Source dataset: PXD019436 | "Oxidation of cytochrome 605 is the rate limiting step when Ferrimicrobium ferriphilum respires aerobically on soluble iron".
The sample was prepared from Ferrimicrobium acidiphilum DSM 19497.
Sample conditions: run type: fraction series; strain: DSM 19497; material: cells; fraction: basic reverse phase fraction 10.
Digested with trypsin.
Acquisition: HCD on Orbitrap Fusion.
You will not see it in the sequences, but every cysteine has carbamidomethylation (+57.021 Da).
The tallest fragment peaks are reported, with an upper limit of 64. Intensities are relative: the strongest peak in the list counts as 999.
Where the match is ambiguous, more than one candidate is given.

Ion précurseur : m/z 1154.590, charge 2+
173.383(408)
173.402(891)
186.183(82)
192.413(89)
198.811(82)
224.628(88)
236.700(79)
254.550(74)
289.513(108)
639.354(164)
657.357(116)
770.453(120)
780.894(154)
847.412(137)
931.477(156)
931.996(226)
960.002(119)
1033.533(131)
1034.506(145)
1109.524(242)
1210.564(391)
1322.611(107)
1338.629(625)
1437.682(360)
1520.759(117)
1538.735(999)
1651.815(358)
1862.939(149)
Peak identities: 847.412 is y7+ | 1109.524 is y9+ +FD | 1210.564 is y10+ +T | 1338.629 is y11+ +Q | 1437.682 is y12+ +V | 1538.735 is y13+ +T | 1651.815 is y14+ +I | 931.477 is y16++ +PI | 960.002 is y17++ +G | 1033.533 is y18++ +F | 657.357 is b6+ | 770.453 is b7+ +I | 639.354 is b6-H2O+
Top hit: EIFGPIITVQTFDTEEEAIR
Confidence: 99%
Close rivals: none found
Bonds covered: 10 of 19
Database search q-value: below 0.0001
From protein: Gamma-aminobutyraldehyde dehydrogenase (prr, A0A0D8FY51)
Position in protein: 378-397
Protein's organism: Ferrimicrobium acidiphilum
Order not fixed by the main ion series: E1-I2, P5-I6, F12-D13, T14-R20